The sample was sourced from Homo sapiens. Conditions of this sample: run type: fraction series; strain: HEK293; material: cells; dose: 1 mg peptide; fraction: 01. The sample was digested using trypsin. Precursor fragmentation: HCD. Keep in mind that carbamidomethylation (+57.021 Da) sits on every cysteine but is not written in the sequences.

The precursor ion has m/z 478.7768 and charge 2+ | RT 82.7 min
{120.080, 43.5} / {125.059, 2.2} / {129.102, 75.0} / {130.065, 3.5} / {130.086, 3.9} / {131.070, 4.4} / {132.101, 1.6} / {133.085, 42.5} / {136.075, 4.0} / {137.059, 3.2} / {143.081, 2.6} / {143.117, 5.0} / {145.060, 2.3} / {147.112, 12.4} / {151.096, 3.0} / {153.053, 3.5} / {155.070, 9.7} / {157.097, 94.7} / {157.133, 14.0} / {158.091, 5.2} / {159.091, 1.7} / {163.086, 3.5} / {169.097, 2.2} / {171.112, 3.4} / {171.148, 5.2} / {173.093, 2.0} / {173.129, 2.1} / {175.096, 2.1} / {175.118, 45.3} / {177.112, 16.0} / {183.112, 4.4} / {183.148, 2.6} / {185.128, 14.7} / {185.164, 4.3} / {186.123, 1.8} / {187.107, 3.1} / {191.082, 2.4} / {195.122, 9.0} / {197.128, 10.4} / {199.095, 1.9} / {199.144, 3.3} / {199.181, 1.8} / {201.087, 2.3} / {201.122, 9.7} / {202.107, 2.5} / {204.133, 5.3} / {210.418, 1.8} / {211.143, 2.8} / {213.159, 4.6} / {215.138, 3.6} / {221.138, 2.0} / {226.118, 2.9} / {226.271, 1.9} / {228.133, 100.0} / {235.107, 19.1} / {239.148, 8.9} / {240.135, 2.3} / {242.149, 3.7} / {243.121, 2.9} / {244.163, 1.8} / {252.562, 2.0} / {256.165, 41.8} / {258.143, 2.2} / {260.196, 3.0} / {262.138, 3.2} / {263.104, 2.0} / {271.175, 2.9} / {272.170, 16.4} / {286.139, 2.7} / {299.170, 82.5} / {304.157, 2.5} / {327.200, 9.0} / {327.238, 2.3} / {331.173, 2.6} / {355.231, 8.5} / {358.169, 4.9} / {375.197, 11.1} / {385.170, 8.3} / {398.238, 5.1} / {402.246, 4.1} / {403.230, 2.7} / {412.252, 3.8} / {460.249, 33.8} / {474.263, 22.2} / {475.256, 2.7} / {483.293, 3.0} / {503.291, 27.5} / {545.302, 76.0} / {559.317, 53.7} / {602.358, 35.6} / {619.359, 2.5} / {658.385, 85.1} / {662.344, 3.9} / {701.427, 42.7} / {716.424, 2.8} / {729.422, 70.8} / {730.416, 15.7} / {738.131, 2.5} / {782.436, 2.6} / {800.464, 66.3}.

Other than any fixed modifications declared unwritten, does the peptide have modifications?
Yes. Present: carbamylation on the N-terminus.

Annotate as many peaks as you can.
a1	129.102
AA internal	143.081
AV-CO internal	143.117
b1	157.097
AI-CO internal	157.133
y1-NH3	158.091
AV internal	171.112
AE-CO internal	173.093
y1	175.118
AI internal	185.128
AE internal	201.087
b2	228.133
AVA internal	242.149
AAI internal	256.165
a3	271.175
b3	299.170
y2	304.157
AAIA internal	327.200
AIAV internal	355.231
y3-NH3	358.169
y3	375.197
b4	412.252
y4	474.263
b5	483.293
y5	545.302
y6	658.385
y7	729.422
b8	782.436
y8	800.464

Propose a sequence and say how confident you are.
{"[+43.0058]-LAAIAVAER": "99%"}